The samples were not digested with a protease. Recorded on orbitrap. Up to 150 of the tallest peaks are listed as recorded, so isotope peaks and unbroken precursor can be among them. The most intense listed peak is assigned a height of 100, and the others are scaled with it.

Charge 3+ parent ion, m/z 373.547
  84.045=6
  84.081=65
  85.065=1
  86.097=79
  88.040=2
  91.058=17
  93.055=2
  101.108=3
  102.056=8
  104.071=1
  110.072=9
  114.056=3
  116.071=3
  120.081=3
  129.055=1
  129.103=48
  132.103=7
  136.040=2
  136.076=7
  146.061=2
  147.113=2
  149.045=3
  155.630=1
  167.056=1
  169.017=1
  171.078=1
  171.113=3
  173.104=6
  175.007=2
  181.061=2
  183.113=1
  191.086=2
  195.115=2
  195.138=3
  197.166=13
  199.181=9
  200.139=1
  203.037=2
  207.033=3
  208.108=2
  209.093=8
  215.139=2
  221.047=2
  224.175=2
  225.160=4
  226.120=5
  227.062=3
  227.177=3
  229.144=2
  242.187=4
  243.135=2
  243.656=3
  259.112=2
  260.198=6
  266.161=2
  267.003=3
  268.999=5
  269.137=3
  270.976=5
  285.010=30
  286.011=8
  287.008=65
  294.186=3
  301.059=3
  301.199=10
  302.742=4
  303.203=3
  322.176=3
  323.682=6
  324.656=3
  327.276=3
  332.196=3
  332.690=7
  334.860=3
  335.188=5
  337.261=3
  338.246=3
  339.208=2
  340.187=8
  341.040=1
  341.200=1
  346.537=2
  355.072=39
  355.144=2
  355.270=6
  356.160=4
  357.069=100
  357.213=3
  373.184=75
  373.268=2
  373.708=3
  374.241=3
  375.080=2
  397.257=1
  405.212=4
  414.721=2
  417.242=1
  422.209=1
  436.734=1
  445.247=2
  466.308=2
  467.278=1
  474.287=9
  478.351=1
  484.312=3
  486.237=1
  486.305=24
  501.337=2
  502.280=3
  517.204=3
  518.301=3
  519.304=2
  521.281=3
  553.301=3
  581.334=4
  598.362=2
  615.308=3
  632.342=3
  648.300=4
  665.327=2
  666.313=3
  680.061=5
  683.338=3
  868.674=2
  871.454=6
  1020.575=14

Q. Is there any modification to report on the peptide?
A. Yes. Mods: oxidation on M6.

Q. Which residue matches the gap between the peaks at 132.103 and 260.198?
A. Gap 128.095: lysine (K), residue mass 128.095.

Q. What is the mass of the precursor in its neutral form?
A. From (m/z − 1.00728) × 3 we get 1117.619 Da.

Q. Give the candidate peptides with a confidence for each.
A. KLLENM(ox)NKL
ID confidence: almost certain, 99%
Other candidates: none in contention

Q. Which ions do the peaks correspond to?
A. {"132.103": "y1", "260.198": "y2", "521.281": "y4", "242.187": "b2", "355.270": "b3", "484.312": "b4", "598.362": "b5", "357.213": "y3-NH3", "224.175": "b2-H2O", "225.160": "b2-NH3", "337.261": "b3-H2O", "338.246": "b3-NH3", "466.308": "b4-H2O", "581.334": "b5-NH3", "101.108": "a1", "327.276": "a3", "84.045": "immonium E-H2O", "84.081": "immonium K-NH3", "86.097": "immonium L/I", "102.056": "immonium E"}